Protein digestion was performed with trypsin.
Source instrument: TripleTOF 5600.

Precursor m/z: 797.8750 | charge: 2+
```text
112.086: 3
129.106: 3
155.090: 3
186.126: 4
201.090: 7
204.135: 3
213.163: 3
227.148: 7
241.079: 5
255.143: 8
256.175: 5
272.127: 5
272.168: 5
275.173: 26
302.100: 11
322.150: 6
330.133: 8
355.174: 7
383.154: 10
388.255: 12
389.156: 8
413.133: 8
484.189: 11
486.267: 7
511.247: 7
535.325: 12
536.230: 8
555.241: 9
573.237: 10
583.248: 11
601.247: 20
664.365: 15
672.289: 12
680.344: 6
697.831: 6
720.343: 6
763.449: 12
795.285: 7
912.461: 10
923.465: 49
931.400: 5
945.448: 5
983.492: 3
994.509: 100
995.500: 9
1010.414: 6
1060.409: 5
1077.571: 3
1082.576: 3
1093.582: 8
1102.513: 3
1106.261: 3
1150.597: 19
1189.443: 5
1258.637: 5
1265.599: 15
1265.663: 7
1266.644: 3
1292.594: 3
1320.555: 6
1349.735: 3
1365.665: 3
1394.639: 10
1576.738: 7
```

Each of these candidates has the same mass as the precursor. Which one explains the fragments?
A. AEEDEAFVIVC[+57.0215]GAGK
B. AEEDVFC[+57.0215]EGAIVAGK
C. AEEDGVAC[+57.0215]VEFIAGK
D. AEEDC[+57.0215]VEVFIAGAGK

Answer C: AEEDGVAC[+57.0215]VEFIAGK. Ion types: b and y; matched: 9 for A, 9 for B, 20 for C and 9 for D.

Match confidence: 95%
Also possible: AEEDGVAC[+57.0215]VEFLAGK, probability 5%
Peak labels for the leading candidate:
204.135: y2
275.173: y3
388.255: y4
535.325: y5
664.365: y6
763.449: y7
923.465: y8
994.509: y9
1093.582: y10
1150.597: y11
1265.599: y12
1394.639: y13
697.831: y13++
201.090: b2
330.133: b3
601.247: b6
672.289: b7
931.400: b9
1060.409: b10
1320.555: b12
1292.594: a12
272.127: int(DGV)
302.100: int(EDG)